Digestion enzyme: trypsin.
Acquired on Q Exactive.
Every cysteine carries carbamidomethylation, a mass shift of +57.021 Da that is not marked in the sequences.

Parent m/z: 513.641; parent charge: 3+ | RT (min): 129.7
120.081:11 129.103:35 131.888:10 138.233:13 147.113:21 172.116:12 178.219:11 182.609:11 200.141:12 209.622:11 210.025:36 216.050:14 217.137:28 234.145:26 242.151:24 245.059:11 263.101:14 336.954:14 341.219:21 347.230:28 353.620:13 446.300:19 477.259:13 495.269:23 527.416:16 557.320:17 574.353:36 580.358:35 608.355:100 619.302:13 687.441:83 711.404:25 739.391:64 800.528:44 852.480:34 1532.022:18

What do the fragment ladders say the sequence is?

Precursor (3+) at m/z 513.641: neutral mass 1537.901 Da.

The y ladder begins at 19.018 (water plus a proton) and is read from the C-terminus:
y1 147.113: +128.095 = K
y2 234.145: +87.032 = S
y3 347.230: +113.085 = L/I
y4 446.300: +99.070 = V
y5 574.353: +128.053 = Q
y6 687.441: +113.088 = L/I
y7 800.528: +113.087 = L/I
From: last y ion; to: whole peptide (MH+); difference: 738.38 = an open gap

b ladder as read from the N-terminus, with a proton (1.007) as the base:
b? 495.269: +494.262 = an open gap
b? 608.355: +113.086 = L/I
b? 739.391: +131.036 = M
b? 852.480: +113.089 = L/I

Combined: (494.262 Da)LMLLQVLSK. These steps give only the mass of each gap. Any L could be I.

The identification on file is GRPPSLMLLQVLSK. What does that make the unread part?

494.262: GRPPS, 494.260 by calculation
The peptide's calculated mass is 1537.901 Da.

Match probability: 99%
Peak annotations:
| m/z | ion |
|---|---|
| 608.355 | b6 |
| 687.441 | y6 |
| 739.391 | b7 |
| 800.528 | y7 |
| 574.353 | y5 |
| 129.103 | y1-H2O |
| 580.358 | a6 |
| 852.480 | b8 |
| 347.230 | y3 |
| 234.145 | y2 |
| 711.404 | a7 |
| 242.151 | internal LQ |
| 495.269 | b5 |
| 147.113 | y1 |
| 341.219 | internal LQV |
| 446.300 | y4 |
| 477.259 | b5-H2O |